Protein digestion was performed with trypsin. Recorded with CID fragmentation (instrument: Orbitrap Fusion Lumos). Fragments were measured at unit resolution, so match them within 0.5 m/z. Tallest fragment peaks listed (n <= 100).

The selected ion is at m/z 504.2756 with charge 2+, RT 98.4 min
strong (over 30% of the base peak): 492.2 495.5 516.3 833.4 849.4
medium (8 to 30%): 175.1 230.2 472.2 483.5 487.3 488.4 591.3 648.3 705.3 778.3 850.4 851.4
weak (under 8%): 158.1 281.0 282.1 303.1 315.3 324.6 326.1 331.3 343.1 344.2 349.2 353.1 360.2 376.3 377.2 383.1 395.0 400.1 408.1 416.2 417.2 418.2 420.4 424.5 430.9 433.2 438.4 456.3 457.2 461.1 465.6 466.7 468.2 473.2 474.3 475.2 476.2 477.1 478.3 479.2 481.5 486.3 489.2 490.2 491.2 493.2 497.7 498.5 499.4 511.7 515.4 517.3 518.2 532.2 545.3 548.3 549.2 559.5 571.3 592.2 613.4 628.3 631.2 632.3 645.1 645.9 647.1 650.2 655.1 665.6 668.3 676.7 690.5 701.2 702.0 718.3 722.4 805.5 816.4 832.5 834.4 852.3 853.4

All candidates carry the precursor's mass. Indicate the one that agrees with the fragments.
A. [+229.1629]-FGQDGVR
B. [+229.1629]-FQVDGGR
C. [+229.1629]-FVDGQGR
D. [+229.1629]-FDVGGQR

Choose D, [+229.1629]-FDVGGQR. Number of matched b and y ions: 5 for A, 4 for B, 10 for C and 12 for D.

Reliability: 0.99
Ion assignments: 492.2 is b2, 516.3 is y5, 833.4 is b6, 495.5 is parent-H2O++, 175.1 is y1, 648.3 is b4, 591.3 is b3, 705.3 is b5, 417.2 is y4, 474.3 is b2-H2O, 377.2 is b1, 592.2 is b3 isotope, 158.1 is y1-NH3, 493.2 is b2 isotope, 418.2 is y4 isotope, 349.2 is a1, 834.4 is b6 isotope, 517.3 is y5 isotope